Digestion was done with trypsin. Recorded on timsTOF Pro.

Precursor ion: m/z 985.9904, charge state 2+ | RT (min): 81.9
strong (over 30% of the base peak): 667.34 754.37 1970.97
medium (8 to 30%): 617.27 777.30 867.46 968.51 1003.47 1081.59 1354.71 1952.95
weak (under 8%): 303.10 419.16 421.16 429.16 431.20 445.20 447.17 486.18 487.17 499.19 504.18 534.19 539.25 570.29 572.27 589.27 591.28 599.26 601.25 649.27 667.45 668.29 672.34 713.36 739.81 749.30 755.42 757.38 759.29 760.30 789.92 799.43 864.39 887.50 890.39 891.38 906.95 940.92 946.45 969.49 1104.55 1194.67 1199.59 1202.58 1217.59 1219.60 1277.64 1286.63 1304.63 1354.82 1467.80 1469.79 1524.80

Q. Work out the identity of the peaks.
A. y4 (570.29), y5 (667.34), y6 (754.37), y7 (867.46), y8 (968.51), y9 (1081.59), y10 (1194.67), y11 (1354.71), y12 (1467.80), y13 (1524.80), y16 2+ (906.95), b5 (447.17), b6 (504.18), b7 (617.27), b8 (777.30), b9 (890.39), b10 (1003.47), b12 (1217.59), b13 (1304.63), b6-H2O (486.18), b7-H2O (599.26), b8-H2O (759.29), b12-H2O (1199.59), b13-H2O (1286.63), a7 (589.27), a8 (749.30), p (1970.97)

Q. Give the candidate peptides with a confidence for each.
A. GTC[Carbamidomethyl]GAGLC[Carbamidomethyl]LLTLSPPYYK
Estimated probability: 0.99

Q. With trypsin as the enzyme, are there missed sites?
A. There are none.

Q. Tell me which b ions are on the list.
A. b5, b6, b7, b8, b9, b10, b12 and b13.

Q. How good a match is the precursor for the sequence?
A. We calculate m/z 985.9894, so the error is +1.1 ppm.